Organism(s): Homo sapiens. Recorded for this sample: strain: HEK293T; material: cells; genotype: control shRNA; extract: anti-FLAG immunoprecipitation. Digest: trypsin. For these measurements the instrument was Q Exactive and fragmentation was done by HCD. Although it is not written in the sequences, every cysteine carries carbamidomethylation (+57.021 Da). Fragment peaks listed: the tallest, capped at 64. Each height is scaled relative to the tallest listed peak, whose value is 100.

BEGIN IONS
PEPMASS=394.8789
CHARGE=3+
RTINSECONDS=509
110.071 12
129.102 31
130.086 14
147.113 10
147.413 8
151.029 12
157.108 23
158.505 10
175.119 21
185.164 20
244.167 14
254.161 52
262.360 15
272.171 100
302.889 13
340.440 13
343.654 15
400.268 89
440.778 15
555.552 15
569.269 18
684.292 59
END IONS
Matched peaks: 147.11 (y1 +K) | 400.27 (y3 +PR) | 254.16 (b2 +RP) | 569.27 (b5 +AED) | 684.29 (b6 +D) | 129.10 (y1-H2O) | 130.09 (y1-NH3)
Proposed sequence: RPAEDDVPRK
Conf.: 98%
Mods: none; Formula: C49H83N17O17; Precursor mass error: -0.3 ppm; Matched intensity: 47%; Protein's organism: Homo sapiens; Order not fixed by the main ion series: R1-P2, A3-D5, P8-R9